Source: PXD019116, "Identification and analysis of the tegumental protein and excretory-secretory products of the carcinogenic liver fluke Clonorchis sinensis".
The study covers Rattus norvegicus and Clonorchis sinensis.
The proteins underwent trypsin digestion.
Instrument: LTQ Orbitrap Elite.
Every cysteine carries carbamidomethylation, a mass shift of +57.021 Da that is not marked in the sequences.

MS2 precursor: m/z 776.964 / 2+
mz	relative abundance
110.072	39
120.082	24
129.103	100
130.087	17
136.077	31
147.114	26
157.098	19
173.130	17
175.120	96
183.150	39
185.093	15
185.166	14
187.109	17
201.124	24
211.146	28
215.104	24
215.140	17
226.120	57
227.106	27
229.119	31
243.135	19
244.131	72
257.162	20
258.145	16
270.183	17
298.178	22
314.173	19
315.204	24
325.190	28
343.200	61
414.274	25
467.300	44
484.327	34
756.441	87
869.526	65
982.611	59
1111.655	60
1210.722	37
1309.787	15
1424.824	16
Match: KDVVELIGNTPLVR (99%)
Mods: none
Explained intensity: 73%
Bond coverage: 9 of 13
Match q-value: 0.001
Observed mass: 1551.913 Da
Specificity: one end was not made by the enzyme
Stretches of unproven order: G8-T10, P11-V13
Ion assignments: 175.120 is y1, 183.150 is internal PL-28, 187.109 is internal DV-28, 201.124 is internal VE-28, 211.146 is internal PL, 215.104 is internal DV, 215.140 is internal EL-28, 226.120 is b2-18, 227.106 is b2-17, 229.119 is internal VE, 243.135 is internal EL, 244.131 is b2, 257.162 is y2-17, 314.173 is internal DVV, 315.204 is a3, 325.190 is b3-18, 343.200 is b3, 467.300 is y4-17, 484.327 is y4, 756.441 is y7, 869.526 is y8, 982.611 is y9, 1111.655 is y10, 1210.722 is y11, 1309.787 is y12, 1424.824 is y13